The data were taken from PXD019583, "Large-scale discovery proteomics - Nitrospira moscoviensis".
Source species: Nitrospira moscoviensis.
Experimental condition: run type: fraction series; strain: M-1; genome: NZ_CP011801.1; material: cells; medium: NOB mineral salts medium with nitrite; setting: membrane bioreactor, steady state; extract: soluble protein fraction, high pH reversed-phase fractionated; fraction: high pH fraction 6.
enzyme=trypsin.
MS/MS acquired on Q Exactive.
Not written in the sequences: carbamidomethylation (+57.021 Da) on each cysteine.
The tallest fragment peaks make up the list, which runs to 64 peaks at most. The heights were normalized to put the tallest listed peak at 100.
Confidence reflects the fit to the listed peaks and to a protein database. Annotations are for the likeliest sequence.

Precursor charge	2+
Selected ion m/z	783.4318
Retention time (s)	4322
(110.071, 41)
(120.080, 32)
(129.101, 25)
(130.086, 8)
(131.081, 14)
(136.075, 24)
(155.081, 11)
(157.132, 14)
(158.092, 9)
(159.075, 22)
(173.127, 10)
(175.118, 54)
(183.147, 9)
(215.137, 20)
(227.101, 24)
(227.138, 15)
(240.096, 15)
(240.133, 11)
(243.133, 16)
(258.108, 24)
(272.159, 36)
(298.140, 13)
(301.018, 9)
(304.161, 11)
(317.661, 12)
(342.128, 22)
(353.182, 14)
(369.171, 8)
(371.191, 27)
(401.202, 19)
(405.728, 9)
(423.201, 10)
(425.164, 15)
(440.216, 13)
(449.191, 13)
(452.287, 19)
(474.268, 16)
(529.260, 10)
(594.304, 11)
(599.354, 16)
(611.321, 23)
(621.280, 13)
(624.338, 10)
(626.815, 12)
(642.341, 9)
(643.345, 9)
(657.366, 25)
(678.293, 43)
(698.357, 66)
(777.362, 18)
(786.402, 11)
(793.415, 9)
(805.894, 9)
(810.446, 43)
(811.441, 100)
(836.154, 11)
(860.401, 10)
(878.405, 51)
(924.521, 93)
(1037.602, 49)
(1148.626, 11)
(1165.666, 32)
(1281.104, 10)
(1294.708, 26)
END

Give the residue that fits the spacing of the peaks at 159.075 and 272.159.
The gap equals 113.084 and corresponds to leucine or isoleucine (L/I), which has a residue mass of 113.084.

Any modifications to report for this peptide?
None to report.

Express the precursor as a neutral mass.
Computed: 1564.849 Da. Method: (m/z − 1.00728) × 2.

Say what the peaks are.
175.12 = y1; 304.16 = y2; 474.27 = y4; 611.32 = y5; 698.36 = y6; 811.44 = y7; 924.52 = y8; 1037.60 = y9; 1165.67 = y10; 1294.71 = y11; 159.08 = b2; 272.16 = b3; 401.20 = b4; 529.26 = b5; 642.34 = b6; 158.09 = y1-NH3; 594.30 = y5-NH3; 1148.63 = y10-NH3; 624.34 = b6-H2O; 131.08 = a2; 215.14 = IE-CO internal; 240.10 = EQ-H2O internal; 243.13 = IE internal; 258.11 = EQ internal; 353.18 = IEQ-H2O internal; 371.19 = IEQ internal; 110.07 = H immonium

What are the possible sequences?
* SAIEQLLLSHAVER - 0.99

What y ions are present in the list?
y1, y2, y4, y5, y6, y7, y8, y9, y10 and y11.